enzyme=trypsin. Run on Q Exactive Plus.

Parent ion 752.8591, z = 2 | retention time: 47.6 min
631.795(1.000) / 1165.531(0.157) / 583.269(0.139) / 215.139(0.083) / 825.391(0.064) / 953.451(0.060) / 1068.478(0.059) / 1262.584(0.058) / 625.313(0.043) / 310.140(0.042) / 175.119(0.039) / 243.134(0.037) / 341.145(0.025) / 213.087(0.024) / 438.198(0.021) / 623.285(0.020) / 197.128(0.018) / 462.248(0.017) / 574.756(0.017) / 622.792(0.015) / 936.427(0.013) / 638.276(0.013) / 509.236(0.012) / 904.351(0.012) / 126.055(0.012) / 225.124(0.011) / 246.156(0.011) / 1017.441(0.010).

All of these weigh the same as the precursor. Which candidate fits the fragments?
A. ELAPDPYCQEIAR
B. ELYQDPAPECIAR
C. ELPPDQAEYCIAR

C. Tally of matched b and y ions: 6 for A, 6 for B and 12 for C.

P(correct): 99%
What each peak is: {"175.119": "y1", "213.087": "int(PD)", "215.139": "a2", "225.124": "b2-H2O", "243.134": "b2", "246.156": "y2", "310.140": "int(PPD)", "341.145": "int(PDQ)", "438.198": "int(PPDQ)", "462.248": "y4", "509.236": "int(PPDQA)", "574.756": "y10-NH3²⁺", "583.269": "y10²⁺", "622.792": "y11-H2O²⁺", "623.285": "y11-NH3²⁺", "625.313": "y5", "631.795": "y11²⁺", "638.276": "int(PPDQAE)", "825.391": "y7", "936.427": "y8-NH3", "953.451": "y8", "1068.478": "y9", "1165.531": "y10", "1262.584": "y11"}